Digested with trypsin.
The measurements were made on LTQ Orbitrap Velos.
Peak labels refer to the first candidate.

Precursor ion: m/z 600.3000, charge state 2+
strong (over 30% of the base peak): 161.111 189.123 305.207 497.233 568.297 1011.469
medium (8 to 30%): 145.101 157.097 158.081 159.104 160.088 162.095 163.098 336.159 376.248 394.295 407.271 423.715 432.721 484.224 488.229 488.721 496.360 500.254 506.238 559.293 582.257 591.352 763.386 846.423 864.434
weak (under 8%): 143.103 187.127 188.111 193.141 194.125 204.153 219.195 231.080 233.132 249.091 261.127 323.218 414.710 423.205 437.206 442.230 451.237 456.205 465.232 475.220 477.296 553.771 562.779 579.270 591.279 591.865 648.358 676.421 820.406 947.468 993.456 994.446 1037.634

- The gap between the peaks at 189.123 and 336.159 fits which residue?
  A difference of 147.036 is observed; it matches methionine (M) with oxidation, residue mass 147.035.

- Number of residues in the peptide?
  It has 9 residues.

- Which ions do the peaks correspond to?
  189.123  y(2)
336.159  y(3)
437.206  y(4)
376.248  b(1)
477.296  b(2)
648.358  b(4)
763.386  b(5)
864.434  b(6)
1011.469  b(7)
846.423  b(6)-18
947.468  b(7)-64
993.456  b(7)-18
994.446  b(7)-17
568.297  parent-64^2

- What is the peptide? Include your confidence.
  [iTRAQ8plex]-ATNGDTM[Oxidation]LG
Probability correct: 99%